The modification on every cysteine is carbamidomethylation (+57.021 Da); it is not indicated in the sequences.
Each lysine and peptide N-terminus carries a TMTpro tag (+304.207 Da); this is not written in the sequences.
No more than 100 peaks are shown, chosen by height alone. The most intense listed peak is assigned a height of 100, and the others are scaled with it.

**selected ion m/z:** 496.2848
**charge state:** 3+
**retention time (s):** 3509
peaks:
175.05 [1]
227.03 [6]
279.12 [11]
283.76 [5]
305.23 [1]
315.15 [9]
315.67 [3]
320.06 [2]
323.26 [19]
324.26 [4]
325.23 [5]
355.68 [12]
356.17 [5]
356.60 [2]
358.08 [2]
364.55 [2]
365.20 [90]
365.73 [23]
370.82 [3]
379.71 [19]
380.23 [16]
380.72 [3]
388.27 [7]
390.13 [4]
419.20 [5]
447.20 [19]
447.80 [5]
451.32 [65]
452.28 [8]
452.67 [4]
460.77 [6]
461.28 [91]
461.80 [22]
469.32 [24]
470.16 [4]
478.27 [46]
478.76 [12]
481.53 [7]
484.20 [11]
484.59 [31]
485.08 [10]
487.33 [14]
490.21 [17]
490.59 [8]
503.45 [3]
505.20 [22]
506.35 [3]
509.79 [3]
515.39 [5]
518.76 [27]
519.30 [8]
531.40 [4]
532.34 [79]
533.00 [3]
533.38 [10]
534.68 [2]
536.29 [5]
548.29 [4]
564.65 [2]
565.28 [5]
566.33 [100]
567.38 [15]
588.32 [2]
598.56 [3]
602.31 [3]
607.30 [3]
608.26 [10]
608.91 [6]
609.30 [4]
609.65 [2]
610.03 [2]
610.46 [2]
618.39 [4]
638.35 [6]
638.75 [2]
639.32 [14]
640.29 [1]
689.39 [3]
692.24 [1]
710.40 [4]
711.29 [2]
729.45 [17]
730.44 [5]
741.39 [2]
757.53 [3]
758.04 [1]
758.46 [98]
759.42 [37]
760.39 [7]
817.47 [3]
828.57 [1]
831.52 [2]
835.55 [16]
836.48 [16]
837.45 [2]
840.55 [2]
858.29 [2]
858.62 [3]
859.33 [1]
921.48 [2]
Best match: NLPEYDK, secure
Chemical formula: C55[13C]14H109N11[15N]4O20
Matched intensity: 58%
Organism: Streptomyces formicae
Peaks accounted for: 566.33 = y2 | 758.46 = b4 | 461.28 = b5^2 | 365.20 = y3^2 | 532.34 = b2 | 451.32 = y1 | 478.27 = y5^2 | 759.42 = b4 13C | 518.76 = b6^2 | 469.32 = y5-18^2 | 379.71 = b4^2 | 729.45 = y3 | 567.38 = y2 13C | 730.44 = y3 13C | 419.20 = b1 | 548.29 = y2-18 | 921.48 = b5

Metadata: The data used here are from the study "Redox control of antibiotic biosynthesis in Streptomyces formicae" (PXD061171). Material from Streptomyces formicae was analysed. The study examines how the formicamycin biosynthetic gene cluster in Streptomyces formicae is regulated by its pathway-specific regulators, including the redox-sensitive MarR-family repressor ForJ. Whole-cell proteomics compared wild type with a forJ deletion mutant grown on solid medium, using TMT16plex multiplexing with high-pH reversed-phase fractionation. Recorded for this sample: material: whole-cell biomass; medium: SFM agar; time: 5 days growth. The peptides result from digestion with trypsin. Measured on Orbitrap Eclipse (CID). Fragment masses are of low resolution, good to about 0.5 m/z.